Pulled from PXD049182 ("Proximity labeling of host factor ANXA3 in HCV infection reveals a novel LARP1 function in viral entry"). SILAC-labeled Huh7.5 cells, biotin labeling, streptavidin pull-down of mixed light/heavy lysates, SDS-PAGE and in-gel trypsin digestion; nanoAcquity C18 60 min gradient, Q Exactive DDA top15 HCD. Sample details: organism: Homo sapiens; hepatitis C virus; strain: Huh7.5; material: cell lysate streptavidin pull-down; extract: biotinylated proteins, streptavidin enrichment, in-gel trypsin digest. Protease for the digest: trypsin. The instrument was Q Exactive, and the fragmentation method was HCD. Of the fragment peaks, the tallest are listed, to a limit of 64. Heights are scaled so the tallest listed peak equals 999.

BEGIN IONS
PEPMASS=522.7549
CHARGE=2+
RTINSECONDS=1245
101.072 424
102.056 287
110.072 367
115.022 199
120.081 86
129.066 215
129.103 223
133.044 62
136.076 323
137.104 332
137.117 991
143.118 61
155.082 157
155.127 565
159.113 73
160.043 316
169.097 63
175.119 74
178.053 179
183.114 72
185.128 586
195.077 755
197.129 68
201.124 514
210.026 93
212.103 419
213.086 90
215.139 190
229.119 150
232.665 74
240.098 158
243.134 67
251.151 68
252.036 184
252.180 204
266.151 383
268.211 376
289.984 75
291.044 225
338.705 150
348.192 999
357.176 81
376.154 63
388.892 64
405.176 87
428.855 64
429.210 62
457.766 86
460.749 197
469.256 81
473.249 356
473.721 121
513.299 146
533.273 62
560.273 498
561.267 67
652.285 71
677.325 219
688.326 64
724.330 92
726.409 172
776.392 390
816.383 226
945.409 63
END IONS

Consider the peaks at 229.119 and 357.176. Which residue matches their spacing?
With a residue mass of 128.059, glutamine (Q) matches the gap of 128.057.

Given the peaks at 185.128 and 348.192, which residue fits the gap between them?
The gap comes to 163.064. The residue that fits is tyrosine (Y), residue mass 163.063.

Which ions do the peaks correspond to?
185.128 = y1; 348.192 = y2; 560.273 = y4; 688.326 = y5; 816.383 = y6; 229.119 = b2; 357.176 = b3; 201.124 = a2; 376.154 = internal PDY; 101.072 = immonium Q; 102.056 = immonium E; 136.076 = immonium Y

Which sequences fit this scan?
#1 VEQQPDYR[+10.0083] | 0.99